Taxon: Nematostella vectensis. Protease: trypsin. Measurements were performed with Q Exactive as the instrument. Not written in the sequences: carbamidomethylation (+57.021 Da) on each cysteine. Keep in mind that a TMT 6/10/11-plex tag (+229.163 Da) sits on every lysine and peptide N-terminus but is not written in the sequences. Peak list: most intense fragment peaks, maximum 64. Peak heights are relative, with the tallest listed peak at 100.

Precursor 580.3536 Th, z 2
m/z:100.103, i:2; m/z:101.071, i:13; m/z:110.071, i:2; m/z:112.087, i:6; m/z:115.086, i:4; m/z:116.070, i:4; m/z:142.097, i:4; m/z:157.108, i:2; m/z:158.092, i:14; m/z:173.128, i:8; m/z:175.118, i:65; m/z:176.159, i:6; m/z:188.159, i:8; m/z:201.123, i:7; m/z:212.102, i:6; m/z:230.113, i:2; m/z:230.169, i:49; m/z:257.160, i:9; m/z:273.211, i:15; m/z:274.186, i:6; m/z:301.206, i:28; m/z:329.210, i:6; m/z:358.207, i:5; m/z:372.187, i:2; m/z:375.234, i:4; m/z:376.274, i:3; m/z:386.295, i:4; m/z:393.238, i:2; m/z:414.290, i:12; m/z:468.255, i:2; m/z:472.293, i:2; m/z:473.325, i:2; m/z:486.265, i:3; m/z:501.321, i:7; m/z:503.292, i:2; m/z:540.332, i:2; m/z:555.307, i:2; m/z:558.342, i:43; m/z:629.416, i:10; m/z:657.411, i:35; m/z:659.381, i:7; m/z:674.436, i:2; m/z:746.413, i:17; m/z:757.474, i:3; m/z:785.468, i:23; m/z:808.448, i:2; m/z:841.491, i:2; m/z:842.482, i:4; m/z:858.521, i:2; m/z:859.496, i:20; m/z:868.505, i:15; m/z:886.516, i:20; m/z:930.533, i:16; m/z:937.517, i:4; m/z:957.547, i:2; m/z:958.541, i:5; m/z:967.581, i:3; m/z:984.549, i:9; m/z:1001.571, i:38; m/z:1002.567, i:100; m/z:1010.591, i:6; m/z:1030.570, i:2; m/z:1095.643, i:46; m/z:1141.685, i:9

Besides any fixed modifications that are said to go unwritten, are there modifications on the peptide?
None to report.

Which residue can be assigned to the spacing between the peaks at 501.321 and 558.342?
Difference 57.021, in line with glycine (G) (residue mass 57.021).

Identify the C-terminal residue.
R, that is, arginine.

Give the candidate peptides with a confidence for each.
ALSGVQTVR
How sure: confident, 99%

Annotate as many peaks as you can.
175.12 y1; 274.19 y2; 375.23 y3; 503.29 y4; 659.38 y6; 746.41 y7; 859.50 y8; 301.21 b1; 414.29 b2; 501.32 b3; 558.34 b4; 657.41 b5; 785.47 b6; 886.52 b7; 157.11 y1-H2O; 158.09 y1-NH3; 257.16 y2-NH3; 358.21 y3-NH3; 486.27 y4-NH3; 841.49 y8-H2O; 540.33 b4-H2O; 868.51 b7-H2O; 967.58 b8-H2O; 273.21 a1; 386.30 a2; 473.33 a3; 629.42 a5; 757.47 a6; 858.52 a7; 173.13 internal LS-CO; 201.12 internal LS; 212.10 internal QT-H2O; 230.11 internal QT; 372.19 internal SGVQ; 101.07 imm Q; 112.09 imm R-NH3; 230.17 tag ion

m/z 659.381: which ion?
m/z 659.381: y6, the last 6 residues (GVQTVR), charge 1+.